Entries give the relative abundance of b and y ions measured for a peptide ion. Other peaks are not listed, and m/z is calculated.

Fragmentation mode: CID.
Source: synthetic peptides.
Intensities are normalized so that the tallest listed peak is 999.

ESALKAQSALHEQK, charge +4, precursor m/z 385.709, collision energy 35
418.238  999 [y_11+++]
406.717  560 [y_7++]
337.845  477 [y_9+++]
470.746  464 [y_8++]
470.928  464 [y_13+++]
379.540  365 [b_11+++]
380.544  266 [y_10+++]
465.241  250 [b_13+++]
506.265  236 [y_9++]
363.201  108 [y_6++]
275.171  102 [y_2]
408.217  75 [b_8++]
541.273  66 [y_4]
271.140  65 [y_4++]
271.480  65 [y_7+++]
314.166  53 [y_8+++]
147.113  51 [y_1]
404.214  47 [y_3]
364.701  46 [b_7++]
300.671  42 [b_6++]
242.470  35 [y_6+++]
500.277  32 [b_10++]
443.735  28 [b_9++]
600.335  21 [b_6]
217.082  19 [b_2]
812.426  16 [y_7]
654.357  13 [y_5]
401.203  10 [b_4]
568.807  10 [b_11++]
181.096  8 [y_4+++]
288.119  8 [b_3]
138.089  5 [y_2++]
725.394  3 [y_6]
570.312  3 [y_10++]
626.854  2 [y_11++]
728.394  1 [b_7]
815.426  1 [b_8]
662.373  1 [y_12++]

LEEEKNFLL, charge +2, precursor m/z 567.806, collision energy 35
502.258  999 [b_8++]
892.477  650 [y_7]
890.425  448 [b_7]
1003.509  399 [b_8]
243.134  297 [b_2]
501.219  191 [b_4]
445.716  184 [b_7++]
763.435  121 [y_6]
634.392  91 [y_5]
245.186  89 [y_2]
743.357  82 [b_6]
372.177  75 [b_3]
372.182  75 [b_6++]
629.314  74 [b_5]
511.264  38 [y_8++]
1021.520  27 [y_8]
446.742  22 [y_7++]
506.297  19 [y_4]
392.254  14 [y_3]
317.700  1 [y_5++]

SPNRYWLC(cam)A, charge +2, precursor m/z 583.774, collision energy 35
539.250  999 [b_8++]
917.463  984 [b_7]
250.086  445 [y_2]
804.379  440 [b_6]
540.258  311 [y_8++]
363.170  219 [y_3]
618.299  138 [b_5]
549.249  114 [y_4]
459.235  96 [b_7++]
455.236  95 [b_4]
712.312  46 [y_5]
982.456  26 [y_7]
185.092  23 [b_2]
868.413  12 [y_6]
402.693  11 [b_6++]
491.732  5 [y_7++]
1077.493  3 [b_8]
299.135  2 [b_3]
228.122  2 [b_4++]
1079.509  1 [y_8]

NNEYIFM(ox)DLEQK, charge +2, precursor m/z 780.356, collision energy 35
926.429  999 [y_7]
1202.576  515 [y_9]
1039.513  483 [y_8]
634.283  287 [b_5]
632.325  247 [y_5]
521.199  244 [b_4]
358.136  210 [b_3]
1331.619  145 [y_10]
404.214  134 [y_3]
1413.599  130 [b_11]
1156.498  125 [b_9]
517.298  111 [y_4]
723.334  110 [y_11++]
1285.541  102 [b_10]
928.387  89 [b_7]
666.313  68 [y_10++]
1043.414  58 [b_8]
275.171  55 [y_2]
520.260  43 [y_8++]
229.093  31 [b_2]
601.792  24 [y_9++]
390.184  11 [y_6++]

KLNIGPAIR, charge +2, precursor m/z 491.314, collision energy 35
740.441  999 [y_7]
513.314  953 [y_5]
853.525  697 [y_8]
626.398  306 [y_6]
456.293  247 [y_4]
469.313  164 [b_4]
807.509  81 [b_8]
242.186  79 [b_2]
175.119  60 [y_1]
526.335  53 [b_5]
356.229  40 [b_3]
694.425  31 [b_7]
288.203  14 [y_2]
312.197  11 [b_6++]
404.258  8 [b_8++]
359.240  8 [y_3]
313.703  8 [y_6++]
257.161  7 [y_5++]
623.388  5 [b_6]
370.724  4 [y_7++]
347.716  2 [b_7++]
235.160  2 [b_4++]
263.671  1 [b_5++]

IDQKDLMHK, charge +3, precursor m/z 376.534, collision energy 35
507.755  999 [y_8++]
264.652  198 [y_4++]
450.242  187 [y_7++]
229.118  110 [b_2]
600.299  88 [b_5]
491.245  50 [b_8++]
415.212  42 [y_3]
300.653  29 [b_5++]
357.177  26 [b_3]
357.195  26 [b_6++]
528.296  22 [y_4]
322.165  18 [y_5++]
147.113  18 [y_1]
643.323  16 [y_5]
386.213  15 [y_6++]
284.172  14 [y_2]
771.418  12 [y_6]
485.272  8 [b_4]
844.423  7 [b_7]
713.383  5 [b_6]
243.140  4 [b_4++]
208.110  3 [y_3++]
422.715  3 [b_7++]
142.589  1 [y_2++]
899.477  1 [y_7]

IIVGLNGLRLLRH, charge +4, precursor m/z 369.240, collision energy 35
416.595  999 [y_11+++]
326.870  263 [y_8+++]
227.175  229 [b_2]
432.780  223 [y_7++]
288.856  176 [y_7+++]
489.801  125 [y_8++]
383.265  105 [b_4]
383.572  105 [y_10+++]
326.244  102 [b_3]
574.854  98 [y_10++]
454.289  98 [y_12+++]
496.349  90 [b_5]
347.727  65 [y_5++]
269.677  47 [y_4++]
269.849  47 [y_6+++]
546.343  41 [y_9++]
610.392  32 [b_6]
404.269  23 [y_6++]
659.938  22 [b_12++]
440.294  20 [b_12+++]
680.930  18 [y_12++]
538.346  16 [y_4]
156.077  15 [y_1]
213.135  12 [y_3++]
624.388  8 [y_11++]

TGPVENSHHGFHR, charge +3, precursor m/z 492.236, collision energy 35
658.816  999 [y_11++]
560.755  361 [y_9++]
610.289  225 [y_10++]
687.327  184 [y_12++]
327.167  119 [y_5++]
480.220  105 [b_9++]
650.794  94 [b_12++]
516.268  71 [y_4]
159.076  43 [b_2]
355.198  28 [b_4]
653.327  23 [y_5]
484.240  21 [b_5]
395.696  21 [y_6++]
175.119  18 [y_1]
256.129  16 [b_3]
582.265  14 [b_11++]
822.374  13 [b_8]
496.234  12 [y_8++]
508.731  8 [b_10++]
312.178  7 [y_2]
258.638  4 [y_4++]
685.315  4 [b_7]
598.283  3 [b_6]
411.691  2 [b_8++]
790.386  1 [y_6]
1163.523  1 [b_11]
991.461  1 [y_8]
1016.454  1 [b_10]
959.433  1 [b_9]
877.418  1 [y_7]

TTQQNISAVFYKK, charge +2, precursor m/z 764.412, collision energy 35
755.445  999 [y_6]
842.477  882 [y_7]
585.340  642 [y_4]
1069.604  541 [y_9]
663.364  428 [y_11++]
1197.663  364 [y_10]
955.561  362 [y_8]
713.888  279 [y_12++]
686.347  226 [b_6]
684.408  217 [y_5]
438.271  207 [y_3]
943.484  193 [b_9]
573.263  145 [b_5]
275.208  128 [y_2]
1325.721  125 [y_11]
1090.553  114 [b_10]
1253.616  111 [b_11]
599.335  99 [y_10++]
459.220  88 [b_4]
844.416  64 [b_8]
1381.711  62 [b_12]
691.359  60 [b_12++]
773.379  23 [b_7]
331.161  20 [b_3]
478.284  18 [y_8++]
378.226  12 [y_6++]

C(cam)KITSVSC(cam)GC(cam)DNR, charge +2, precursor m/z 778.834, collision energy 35
868.304  999 [y_7]
1155.452  891 [y_10]
1268.507  804 [b_11]
1268.536  804 [y_11]
1054.404  539 [y_9]
289.133  479 [b_2]
289.162  479 [y_2]
402.217  408 [b_3]
689.365  371 [b_6]
967.372  307 [y_8]
503.265  167 [b_4]
621.241  160 [y_5]
590.297  94 [b_5]
936.428  57 [b_8]
698.819  49 [y_12++]
404.189  49 [y_3]
564.219  45 [y_4]
1153.480  34 [b_10]
993.449  25 [b_9]
1382.550  14 [b_12]
577.244  9 [b_10++]
345.186  7 [b_6++]
634.757  5 [b_11++]
634.772  5 [y_11++]
578.229  4 [y_10++]
484.190  4 [y_8++]
497.228  3 [b_9++]
391.139  3 [y_6++]
434.655  2 [y_7++]

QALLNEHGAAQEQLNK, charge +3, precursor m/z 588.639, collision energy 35
669.823  999 [y_12++]
782.908  486 [y_14++]
726.365  416 [y_13++]
631.341  234 [y_5]
759.400  166 [y_6]
830.437  161 [y_7]
958.495  129 [y_9]
502.298  113 [y_4]
612.802  109 [y_11++]
548.281  108 [y_10++]
380.203  105 [y_6++]
415.722  88 [y_7++]
261.156  85 [y_2]
503.259  76 [b_10++]
818.426  58 [y_15++]
374.240  56 [y_3]
809.403  41 [b_15++]
479.751  41 [y_9++]
901.474  41 [y_8]
313.187  31 [b_3]
200.103  25 [b_2]
426.271  20 [b_4]
567.289  16 [b_11++]
467.741  15 [b_9++]
934.474  14 [b_9]
695.839  9 [b_13++]
1005.511  9 [b_10]
316.174  8 [y_5++]
752.381  6 [b_14++]
432.222  5 [b_8++]
451.241  5 [y_8++]
1095.554  4 [y_10]

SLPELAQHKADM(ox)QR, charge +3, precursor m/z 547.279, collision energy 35
720.357  999 [y_12++]
607.309  32 [y_10++]
201.123  27 [b_2]
671.830  20 [y_11++]
636.277  12 [y_5]
451.219  11 [y_7++]
450.213  11 [y_3]
595.812  10 [b_11++]
515.248  9 [y_8++]
538.298  9 [b_10++]
382.690  7 [y_6++]
565.240  5 [y_4]
502.780  5 [b_9++]
764.372  4 [y_6]
550.767  3 [y_9++]
438.732  3 [b_8++]
739.398  2 [b_7]
876.457  2 [b_8]
611.340  2 [b_6]
427.219  2 [b_4]
669.330  1 [b_12++]
298.176  1 [b_3]
901.431  1 [y_7]
733.359  1 [b_13++]
540.303  1 [b_5]
175.119  1 [y_1]
776.899  1 [y_13++]
1004.552  1 [b_9]
1029.489  1 [y_8]
283.124  1 [y_4++]
318.642  1 [y_5++]
1213.611  1 [y_10]
1100.527  1 [y_9]